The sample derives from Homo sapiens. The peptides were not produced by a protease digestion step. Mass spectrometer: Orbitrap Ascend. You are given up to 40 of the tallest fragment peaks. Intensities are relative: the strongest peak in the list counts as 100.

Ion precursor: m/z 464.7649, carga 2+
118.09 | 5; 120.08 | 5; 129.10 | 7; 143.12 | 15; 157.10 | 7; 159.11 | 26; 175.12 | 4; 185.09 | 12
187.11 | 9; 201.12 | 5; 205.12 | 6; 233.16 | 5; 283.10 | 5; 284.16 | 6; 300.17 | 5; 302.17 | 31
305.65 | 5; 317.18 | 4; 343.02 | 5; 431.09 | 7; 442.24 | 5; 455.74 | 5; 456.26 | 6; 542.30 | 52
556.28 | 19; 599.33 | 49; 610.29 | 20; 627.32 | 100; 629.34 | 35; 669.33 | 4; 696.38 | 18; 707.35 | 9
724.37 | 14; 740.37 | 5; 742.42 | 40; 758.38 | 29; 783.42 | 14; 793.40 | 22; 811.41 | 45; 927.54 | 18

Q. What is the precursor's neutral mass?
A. Subtract 1.00728 from the m/z and multiply the result by 2: 927.515 Da.

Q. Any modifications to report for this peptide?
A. No modification to report.

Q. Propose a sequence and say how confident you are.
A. SVISPVGNR [very strong, 99%]

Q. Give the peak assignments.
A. 542.30 (y5+), 742.42 (y7+), 629.34 (y6+), 159.11 (a2+), 187.11 (b2+), 284.16 (SPV internal), 175.12 (y1+)
Another precursor seems to contribute: GLDRNAPSV, charge 2, m/z 464.75; its peaks: 118.09 (y1+), 205.12 (y2+), 302.17 (y3+), 442.24 (b4+), 556.28 (b5+), 627.32 (b6+), 724.37 (b7+), 758.38 (y7+), 811.41 (b8+)